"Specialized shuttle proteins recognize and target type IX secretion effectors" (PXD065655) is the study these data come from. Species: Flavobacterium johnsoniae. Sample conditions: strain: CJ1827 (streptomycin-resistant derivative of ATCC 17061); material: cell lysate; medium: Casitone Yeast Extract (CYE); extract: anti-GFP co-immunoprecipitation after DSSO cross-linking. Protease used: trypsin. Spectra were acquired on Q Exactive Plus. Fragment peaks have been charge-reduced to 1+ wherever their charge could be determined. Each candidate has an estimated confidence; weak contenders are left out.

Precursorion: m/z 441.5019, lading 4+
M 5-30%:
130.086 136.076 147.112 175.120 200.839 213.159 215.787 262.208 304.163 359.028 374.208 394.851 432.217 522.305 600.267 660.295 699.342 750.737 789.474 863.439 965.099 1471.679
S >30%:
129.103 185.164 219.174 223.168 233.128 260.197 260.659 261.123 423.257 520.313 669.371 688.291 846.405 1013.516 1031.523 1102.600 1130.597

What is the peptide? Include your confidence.
AQREDVFKGVIPYLK, probability 0.99

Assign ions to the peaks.
- 520.313: y4
- 1130.597: b10
- 129.103: y1-H2O
- 1031.523: b9
- 1102.600: a10
- 1013.516: b9-H2O
- 846.405: b7
- 261.123: internal PY
- 233.128: internal PY-CO
- 260.197: y2
- 185.164: internal VI-CO
- 260.659: y4++
- 423.257: y3
- 130.086: y1-NH3
- 699.342: b6
- 147.112: y1
- 136.076: imm(Y)
- 600.267: b5
- 374.208: internal IPY
- 789.474: y7
- 213.159: internal VI

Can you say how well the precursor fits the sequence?
Calc. m/z 441.5017, error +0.4 ppm.

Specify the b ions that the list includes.
b5, b6, b7, b9 and b10.

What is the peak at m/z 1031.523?
The signal at m/z 1031.523 is annotated b9: the first 9 residues (AQREDVFKG), charge 1+.